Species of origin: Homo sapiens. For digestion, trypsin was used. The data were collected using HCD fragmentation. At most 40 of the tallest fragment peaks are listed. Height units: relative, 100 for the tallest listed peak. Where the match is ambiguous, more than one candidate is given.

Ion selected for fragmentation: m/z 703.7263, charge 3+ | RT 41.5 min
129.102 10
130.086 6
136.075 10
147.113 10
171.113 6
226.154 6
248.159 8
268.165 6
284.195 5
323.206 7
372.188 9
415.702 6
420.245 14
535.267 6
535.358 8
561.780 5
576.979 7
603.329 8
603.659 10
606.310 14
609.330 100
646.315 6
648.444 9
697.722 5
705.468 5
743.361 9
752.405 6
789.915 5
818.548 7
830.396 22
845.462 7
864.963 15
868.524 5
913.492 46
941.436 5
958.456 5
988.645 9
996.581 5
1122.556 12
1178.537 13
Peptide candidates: {"LGLPPKIVIGYQSHADTATK": "near certain, 99%"}
Monoisotopic mass: 2108.1630 Da; Precursor error: -2.8 ppm; Matched intensity: 85%
Fragment ions:
y1-H2O 129.10
y1-NH3 130.09
immonium Y 136.08
y1 147.11
b2 171.11
internal-PK 226.15
y2 248.16
internal-GLP 268.17
b3 284.20
internal-PPK 323.21
y7 2+ 372.19
y8 2+ 415.70
y4 420.25
y5 535.27
internal-PPKIV 535.36
y6 606.31
y17 3+ 609.33
y12 2+ 646.32
internal-PPKIVI 648.44
prec-H2O 3+ 697.72
y7 743.36
b8 818.55
y8 830.40
b16 2+ 845.46
y16 2+ 864.96
y17 2+ 913.49
y9-NH3 941.44
y9 958.46
b10 988.65
y11 1178.54